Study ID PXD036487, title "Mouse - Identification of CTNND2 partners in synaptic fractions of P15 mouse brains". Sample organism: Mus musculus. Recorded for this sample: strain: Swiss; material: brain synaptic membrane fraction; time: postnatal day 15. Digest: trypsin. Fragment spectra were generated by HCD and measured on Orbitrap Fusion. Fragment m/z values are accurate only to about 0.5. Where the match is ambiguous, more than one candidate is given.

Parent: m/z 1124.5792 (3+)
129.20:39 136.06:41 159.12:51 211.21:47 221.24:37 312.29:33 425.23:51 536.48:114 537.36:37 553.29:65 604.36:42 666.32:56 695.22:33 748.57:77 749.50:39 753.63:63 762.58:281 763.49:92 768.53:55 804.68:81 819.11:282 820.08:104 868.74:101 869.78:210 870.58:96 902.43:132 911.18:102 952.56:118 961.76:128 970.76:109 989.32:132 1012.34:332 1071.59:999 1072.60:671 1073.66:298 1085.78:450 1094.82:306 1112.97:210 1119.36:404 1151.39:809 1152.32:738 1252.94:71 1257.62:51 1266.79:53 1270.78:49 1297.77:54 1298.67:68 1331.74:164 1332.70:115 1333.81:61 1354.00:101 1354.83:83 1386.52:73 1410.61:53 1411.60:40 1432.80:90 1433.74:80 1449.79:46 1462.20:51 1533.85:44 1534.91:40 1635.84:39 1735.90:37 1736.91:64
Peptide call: [-17.0265]-QALEQISDFRNTHITTTTFIPEQIQTLSR (0.99)
Elemental formula: C148H235N41O49
Calculated monoisotopic mass: 3370.7157 Da
Precursor error: +0.0 ppm
Source protein: Glutamate receptor ionotropic, delta-2 (Grid2, Q61625)
Position in protein: 914-942
Organism: Mus musculus
Residues the ladder does not order: Q1-E4, S7-D8, F9-T12, P21-I24, Q25-R29
Explained peaks:
- b4+, 425.23
- y9++, 536.48
- b5+, 553.29
- y5+, 604.36
- b6+, 666.32
- b13++, 762.58
- b14++, 819.11
- y15++, 868.74
- b15++, 869.78
- b16-H2O++, 911.18
- b17-H2O++, 961.76
- b17++, 970.76
- b18-H2O++, 1012.34
- y9+, 1071.59
- y9+ iso1, 1072.60
- b19-H2O++, 1085.78
- b19++, 1094.82
- b20++, 1151.39
- y21++, 1252.94
- a11+, 1257.62
- y11+, 1331.74
- y11+ iso1, 1332.70
- y23++, 1354.00
- b12+, 1386.52
- y24++, 1410.61
- y12+, 1432.80
- y12+ iso1, 1433.74
- y13+, 1533.85
- y13+ iso1, 1534.91
- y15+, 1735.90